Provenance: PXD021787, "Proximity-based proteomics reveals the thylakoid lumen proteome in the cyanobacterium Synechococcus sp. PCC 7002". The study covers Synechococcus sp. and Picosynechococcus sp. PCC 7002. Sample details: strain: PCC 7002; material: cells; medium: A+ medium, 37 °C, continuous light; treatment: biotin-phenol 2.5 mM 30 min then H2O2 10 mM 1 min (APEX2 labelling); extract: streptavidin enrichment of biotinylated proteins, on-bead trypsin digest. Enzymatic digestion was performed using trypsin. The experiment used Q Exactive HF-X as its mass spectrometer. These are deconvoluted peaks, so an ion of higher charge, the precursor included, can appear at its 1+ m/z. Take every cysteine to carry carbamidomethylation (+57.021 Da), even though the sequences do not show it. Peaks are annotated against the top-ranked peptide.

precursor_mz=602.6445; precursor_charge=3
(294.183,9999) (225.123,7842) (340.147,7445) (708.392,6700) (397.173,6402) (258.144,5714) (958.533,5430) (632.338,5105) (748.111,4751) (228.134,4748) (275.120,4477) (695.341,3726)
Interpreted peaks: 294.183 = y2; 225.123 = b2; 340.147 = b3; 708.392 = y6; 397.173 = b4; 958.533 = y8; 228.134 = internal-LN
Likeliest peptide: (-17.03)-QLDGLNSHHIIEATFK
Confidence: 0.90
Also possible: n/a
PTMs: cyclisation to pyroglutamate on the N-terminus
Calculated monoisotopic mass: 1804.9108 Da
Explained intensity: 67%
Measured neutral mass: 1804.912 Da